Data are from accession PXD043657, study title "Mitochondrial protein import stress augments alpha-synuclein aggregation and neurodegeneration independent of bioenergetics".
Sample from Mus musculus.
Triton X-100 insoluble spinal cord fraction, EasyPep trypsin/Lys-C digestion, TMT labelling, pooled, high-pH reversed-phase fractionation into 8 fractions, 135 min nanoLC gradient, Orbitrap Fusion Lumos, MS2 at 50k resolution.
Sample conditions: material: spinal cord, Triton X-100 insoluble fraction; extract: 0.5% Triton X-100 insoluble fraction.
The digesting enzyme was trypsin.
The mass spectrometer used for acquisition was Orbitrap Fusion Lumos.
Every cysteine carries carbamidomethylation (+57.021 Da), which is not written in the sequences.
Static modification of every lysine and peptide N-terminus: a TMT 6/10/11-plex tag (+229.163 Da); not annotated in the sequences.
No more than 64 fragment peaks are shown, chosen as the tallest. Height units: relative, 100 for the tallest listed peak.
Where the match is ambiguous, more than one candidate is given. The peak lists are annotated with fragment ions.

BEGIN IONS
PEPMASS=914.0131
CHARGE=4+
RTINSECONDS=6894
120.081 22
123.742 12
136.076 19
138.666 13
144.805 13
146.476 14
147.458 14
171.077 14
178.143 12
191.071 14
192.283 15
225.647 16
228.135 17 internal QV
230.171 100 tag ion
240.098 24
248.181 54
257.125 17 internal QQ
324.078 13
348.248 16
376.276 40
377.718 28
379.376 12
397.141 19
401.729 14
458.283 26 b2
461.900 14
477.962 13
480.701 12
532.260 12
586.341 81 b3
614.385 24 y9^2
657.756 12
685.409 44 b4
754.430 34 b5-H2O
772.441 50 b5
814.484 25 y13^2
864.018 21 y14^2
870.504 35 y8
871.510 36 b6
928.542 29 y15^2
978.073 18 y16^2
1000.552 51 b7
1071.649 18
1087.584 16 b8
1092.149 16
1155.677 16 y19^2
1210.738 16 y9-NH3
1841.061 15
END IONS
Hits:
  DLQVSVESQQVQQVEVEATVKPELTAALR: 99%
Chemical formula: C153[13C]8H272N40[15N]2O53
Theoretical neutral mass: 3652.0089 Da
Precursor mass error: +3.9 ppm
Matched intensity: 56%
From protein: Peripherin (Prph, P15331)
Protein positions: 242-270
Order not shown by the fragments: D1-L2, V11-Q13, E17-V20, P22-R29